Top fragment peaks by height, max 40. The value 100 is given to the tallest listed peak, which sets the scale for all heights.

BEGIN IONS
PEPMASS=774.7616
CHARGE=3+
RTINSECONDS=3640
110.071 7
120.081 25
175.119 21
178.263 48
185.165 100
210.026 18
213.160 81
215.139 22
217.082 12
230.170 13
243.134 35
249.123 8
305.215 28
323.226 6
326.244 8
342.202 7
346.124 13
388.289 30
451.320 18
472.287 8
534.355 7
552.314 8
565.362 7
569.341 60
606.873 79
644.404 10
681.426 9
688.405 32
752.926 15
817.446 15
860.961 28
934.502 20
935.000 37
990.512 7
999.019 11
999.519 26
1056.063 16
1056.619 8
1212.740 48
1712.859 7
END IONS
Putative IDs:
1) LVIEFSEEYPNK(tmtpro)PPTVR (confident)
PTMs: a TMTpro tag on K12 | Formula: C101[13C]7H169N23[15N]2O31 | Monoisotopic mass: 2321.2592 Da | Mass error: +1.6 ppm | Protein: Ubiquitin-conjugating enzyme E2 B (Ube2b, P63147) | Organism: Mus musculus | Precursor neutral mass: 2321.263 Da
Marked peaks: 175.119: y1; 472.287: y4; 569.341: y5; 1212.740: y8; 606.873: y8++; 688.405: y9++; 752.926: y10++; 817.446: y11++; 860.961: y12++; 934.502: y13++; 999.019: y14++; 213.160: b2; 326.244: b3; 552.314: y5-NH3; 990.512: y14-NH3++; 185.165: a2; 215.139: internal IE-CO; 217.082: internal SE; 243.134: internal IE; 342.202: internal VIE; 346.124: internal SEE; 644.404: internal PNK(tmtpro); 120.081: imm F; 305.215: cleaved tag; 935.000: y13++ M+1; 999.519: y14++ M+1

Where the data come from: Species: Mus musculus. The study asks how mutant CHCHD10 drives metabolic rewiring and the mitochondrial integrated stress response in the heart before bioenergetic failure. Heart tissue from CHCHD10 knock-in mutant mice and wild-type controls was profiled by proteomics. Experimental condition: material: heart. The enzyme used for digestion was trypsin. Setup: Orbitrap Fusion Lumos, HCD.